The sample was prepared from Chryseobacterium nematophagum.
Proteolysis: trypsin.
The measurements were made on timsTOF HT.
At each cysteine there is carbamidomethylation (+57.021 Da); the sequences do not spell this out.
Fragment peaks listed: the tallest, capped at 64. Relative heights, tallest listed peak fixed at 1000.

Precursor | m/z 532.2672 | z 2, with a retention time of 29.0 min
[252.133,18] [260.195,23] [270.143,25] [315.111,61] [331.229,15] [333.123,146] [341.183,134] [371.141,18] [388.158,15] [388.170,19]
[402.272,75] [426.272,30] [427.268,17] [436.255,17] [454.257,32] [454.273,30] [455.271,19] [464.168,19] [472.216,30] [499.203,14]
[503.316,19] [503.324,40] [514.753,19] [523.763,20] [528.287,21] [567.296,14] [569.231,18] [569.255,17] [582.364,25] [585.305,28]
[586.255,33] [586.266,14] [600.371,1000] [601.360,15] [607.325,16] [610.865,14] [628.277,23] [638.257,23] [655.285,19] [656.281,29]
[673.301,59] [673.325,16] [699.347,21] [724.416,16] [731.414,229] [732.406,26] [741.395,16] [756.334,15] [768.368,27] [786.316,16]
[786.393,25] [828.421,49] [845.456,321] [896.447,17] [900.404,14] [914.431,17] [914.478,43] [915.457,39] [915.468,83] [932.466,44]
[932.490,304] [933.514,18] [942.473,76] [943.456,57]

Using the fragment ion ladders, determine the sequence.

The precursor at m/z 532.2672, charge 2+, has a neutral mass of 1062.520 Da.

We read the y series from the C-terminus, starting from water plus a proton (19.018):
y2 260.195: +241.177 = a gap consistent with K + L/I
y3 331.229: +71.034 = A
y4 402.272: +71.043 = A
y5 503.316: +101.044 = T
y6 600.371: +97.055 = P
y7 731.414: +131.043 = M
y8 845.456: +114.042 = N
y9 932.490: +87.034 = S
Delta (MH+ - last y): 131.04 = M

b ladder, starting at 1.007 for a proton, read from the N-terminus:
b 333.123: +332.116 = unidentified residues
b 464.168: +131.045 = M

So far the sequence reads MSNMPTAA(241.177 Da), with masses in place of the unread parts.

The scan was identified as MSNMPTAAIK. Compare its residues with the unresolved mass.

IK accounts for the 241.177 gap (calc. 241.179).
The peptide's calculated mass is 1062.520 Da.

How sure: almost certain, 99%
Fragment matches: 260.195 [y2], 331.229 [y3], 402.272 [y4], 503.316 [y5], 600.371 [y6], 731.414 [y7], 845.456 [y8], 932.490 [y9], 333.123 [b3], 464.168 [b4], 582.364 [y6-H2O], 828.421 [y8-NH3], 914.478 [y9-H2O], 915.457 [y9-NH3], 315.111 [b3-H2O], 900.404 [b9-NH3], 523.763 [precursor-NH3++], 252.133 [int. PTA-H2O], 270.143 [int. PTA], 341.183 [int. PTAA]